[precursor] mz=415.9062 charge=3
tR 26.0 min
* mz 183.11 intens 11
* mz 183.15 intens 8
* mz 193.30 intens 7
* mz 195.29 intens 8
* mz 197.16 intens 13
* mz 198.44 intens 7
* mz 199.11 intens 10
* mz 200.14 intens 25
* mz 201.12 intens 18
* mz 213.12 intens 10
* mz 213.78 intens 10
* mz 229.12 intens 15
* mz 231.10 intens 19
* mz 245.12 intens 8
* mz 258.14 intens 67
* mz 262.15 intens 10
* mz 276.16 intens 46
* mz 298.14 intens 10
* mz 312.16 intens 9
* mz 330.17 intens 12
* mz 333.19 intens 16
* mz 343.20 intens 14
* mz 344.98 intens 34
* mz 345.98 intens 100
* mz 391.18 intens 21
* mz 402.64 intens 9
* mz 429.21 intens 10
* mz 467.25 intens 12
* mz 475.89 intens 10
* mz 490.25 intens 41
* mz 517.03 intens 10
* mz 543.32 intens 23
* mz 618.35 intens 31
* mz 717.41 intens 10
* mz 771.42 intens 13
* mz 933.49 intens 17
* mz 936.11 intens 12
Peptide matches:
  AKIDTVKVDEK (prob. 0.99)
Mods: none
Chemical formula: C54H96N14O19
Calculated mass: 1244.6976 Da
Precursor error: -0.7 ppm
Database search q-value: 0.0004
Order taken from the database: A1-K2, D4-T5, E10-K11
Fragment ions: 183.11 b2-NH3 | 200.14 b2 | 258.14 y2-H2O | 276.16 y2 | 312.16 internal IDT-H2O | 330.17 internal IDT | 343.20 internal KVD | 391.18 y3 | 467.25 y8++ | 490.25 y4 | 618.35 y5 | 717.41 y6 | 933.49 y8

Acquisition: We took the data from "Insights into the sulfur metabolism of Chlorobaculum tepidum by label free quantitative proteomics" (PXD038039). The sample under study is from Chlorobaculum tepidum TLS. The sample: material: extracellular sulfur globules; time: 40 hours post incubation. The peptides result from digestion with trypsin. Ions fragmented via HCD.